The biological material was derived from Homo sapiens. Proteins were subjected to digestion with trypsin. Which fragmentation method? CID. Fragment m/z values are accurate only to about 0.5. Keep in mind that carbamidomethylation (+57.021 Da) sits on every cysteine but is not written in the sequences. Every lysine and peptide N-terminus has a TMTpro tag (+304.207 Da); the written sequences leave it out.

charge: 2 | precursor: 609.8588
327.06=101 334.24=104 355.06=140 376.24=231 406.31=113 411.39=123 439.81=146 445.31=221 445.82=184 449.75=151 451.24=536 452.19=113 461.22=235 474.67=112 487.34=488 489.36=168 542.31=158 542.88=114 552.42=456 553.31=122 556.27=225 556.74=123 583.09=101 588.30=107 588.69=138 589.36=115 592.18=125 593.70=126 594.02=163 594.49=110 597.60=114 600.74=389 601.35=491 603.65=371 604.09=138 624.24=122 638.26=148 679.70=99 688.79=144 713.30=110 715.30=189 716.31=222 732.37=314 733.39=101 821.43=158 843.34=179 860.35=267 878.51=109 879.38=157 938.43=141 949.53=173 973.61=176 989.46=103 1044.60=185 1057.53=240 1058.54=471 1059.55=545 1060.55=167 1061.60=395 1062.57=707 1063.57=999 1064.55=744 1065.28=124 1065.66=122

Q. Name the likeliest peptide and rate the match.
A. ALNEQIAR 0.99

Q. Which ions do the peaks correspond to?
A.
- y4, 487.34
- precursor-H2O++, 600.74
- b4, 732.37
- b5, 860.35
- a2, 461.22
- b1, 376.24
- b4-NH3, 715.30
- b7, 1044.60
- b6, 973.61
- b2, 489.36
- b4 M+1, 733.39

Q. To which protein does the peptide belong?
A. Kinetochore protein NDC80 homolog (NDC80, O14777), residues 274 to 281.

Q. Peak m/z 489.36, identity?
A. The ion at m/z 489.36 is b2, corresponding to the first 2 residues (AL), charge 1+.

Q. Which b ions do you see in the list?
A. b1, b2, b4, b5, b6 and b7.